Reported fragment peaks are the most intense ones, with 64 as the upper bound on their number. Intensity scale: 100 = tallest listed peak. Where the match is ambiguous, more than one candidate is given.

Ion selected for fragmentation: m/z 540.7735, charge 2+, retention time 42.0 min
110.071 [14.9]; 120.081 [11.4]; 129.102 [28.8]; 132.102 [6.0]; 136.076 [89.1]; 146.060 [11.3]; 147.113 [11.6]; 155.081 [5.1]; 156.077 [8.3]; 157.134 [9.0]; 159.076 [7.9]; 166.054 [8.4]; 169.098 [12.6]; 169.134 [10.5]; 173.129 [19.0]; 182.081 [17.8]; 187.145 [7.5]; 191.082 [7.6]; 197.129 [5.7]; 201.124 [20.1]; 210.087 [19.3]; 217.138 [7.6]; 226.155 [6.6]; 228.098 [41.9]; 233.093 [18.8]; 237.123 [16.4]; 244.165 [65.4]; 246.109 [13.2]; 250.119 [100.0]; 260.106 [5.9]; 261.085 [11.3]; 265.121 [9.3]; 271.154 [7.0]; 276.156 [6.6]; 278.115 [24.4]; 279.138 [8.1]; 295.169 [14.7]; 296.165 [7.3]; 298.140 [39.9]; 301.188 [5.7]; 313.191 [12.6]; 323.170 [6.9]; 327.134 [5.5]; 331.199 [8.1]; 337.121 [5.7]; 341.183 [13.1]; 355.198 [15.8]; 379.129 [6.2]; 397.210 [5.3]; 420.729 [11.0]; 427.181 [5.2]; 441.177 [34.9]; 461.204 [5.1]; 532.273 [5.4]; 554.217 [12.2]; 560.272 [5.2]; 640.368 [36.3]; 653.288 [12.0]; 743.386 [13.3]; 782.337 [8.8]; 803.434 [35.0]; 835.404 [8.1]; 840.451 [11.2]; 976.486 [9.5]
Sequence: NYYVPAEPK
Posterior probability: 99%
Molecular formula: C51H73N11O15 | Intensity explained: 53% | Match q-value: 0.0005 | Termini: one end was not made by the enzyme
Annotation:
- 129.102: y1-18
- 136.076: immonium Y
- 147.113: y1
- 169.098: internal-PA
- 169.134: internal-VP-28
- 197.129: internal-VP
- 226.155: y2-18
- 244.165: y2
- 250.119: a2
- 260.106: b2-18
- 261.085: b2-17
- 271.154: y5(2+)
- 278.115: b2
- 298.140: internal-PAE
- 327.134: internal-YY
- 355.198: y3-18
- 397.210: internal-VPAE
- 441.177: b3
- 640.368: y6
- 803.434: y7

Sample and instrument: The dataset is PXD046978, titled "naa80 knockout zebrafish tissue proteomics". Organism(s): Danio rerio. Tissue lysis in NP-40 buffer, reduction/alkylation, protein aggregation capture on magnetic beads, trypsin/LysC digestion, C18 desalting; nanoLC 50 cm C18, 195 min gradient, Orbitrap Exploris 480 DDA Top15 HCD. Experimental condition: material: gut; genotype: wild type. Proteins were digested with trypsin. Instrument: Orbitrap Exploris 480 (fragmentation by HCD).